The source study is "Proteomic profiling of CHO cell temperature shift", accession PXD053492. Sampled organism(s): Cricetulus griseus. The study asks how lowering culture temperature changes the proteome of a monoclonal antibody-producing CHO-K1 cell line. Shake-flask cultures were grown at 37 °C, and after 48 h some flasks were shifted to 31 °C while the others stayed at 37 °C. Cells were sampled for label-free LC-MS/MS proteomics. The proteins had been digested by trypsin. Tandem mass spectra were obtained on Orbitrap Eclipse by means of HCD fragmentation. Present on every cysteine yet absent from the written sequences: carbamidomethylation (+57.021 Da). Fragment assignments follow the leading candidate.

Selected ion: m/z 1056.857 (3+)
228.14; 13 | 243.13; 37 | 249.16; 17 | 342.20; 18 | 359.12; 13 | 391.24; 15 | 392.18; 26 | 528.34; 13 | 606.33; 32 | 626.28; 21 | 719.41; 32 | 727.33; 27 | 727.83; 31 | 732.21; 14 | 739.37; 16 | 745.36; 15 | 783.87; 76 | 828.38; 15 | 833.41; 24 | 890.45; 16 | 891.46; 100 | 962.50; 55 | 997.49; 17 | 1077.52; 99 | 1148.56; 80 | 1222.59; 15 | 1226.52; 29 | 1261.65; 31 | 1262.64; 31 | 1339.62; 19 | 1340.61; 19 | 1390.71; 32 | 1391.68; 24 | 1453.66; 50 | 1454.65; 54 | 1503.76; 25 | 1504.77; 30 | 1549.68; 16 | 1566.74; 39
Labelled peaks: 391.24 = y3, 606.33 = y5, 719.41 = y6, 891.46 = y8, 962.50 = y9, 1077.52 = y10, 1148.56 = y11, 1261.65 = y12, 1390.71 = y13, 1503.76 = y14, 392.18 = b3, 626.28 = b5, 739.37 = b6, 1226.52 = b10, 1339.62 = b11, 1453.66 = b12, 1566.74 = b13, 1549.68 = b13-17, 249.16 = a2, 228.14 = internal-LN, 243.13 = internal-IE, 342.20 = internal-VLE, 1262.64 = y12 M+1, 1504.77 = y14 M+1
Peptide matches: {"YLDSFIEDNELNIVLELADAGDLSQMIK": "99%"}
Matched intensity: 70% | Bonds covered: 17 of 27 | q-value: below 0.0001 | Protein match: NEK6-subfamily protein kinase (Nek6, G3I9D2) | Protein positions: 108-135 | Taxon: Cricetulus griseus | Precursor neutral mass: 3167.549 Da | Residues whose order the peaks leave open: Y1-D3, S4-F5, E7-E10, G21-D22, S24-Q25, M26-K28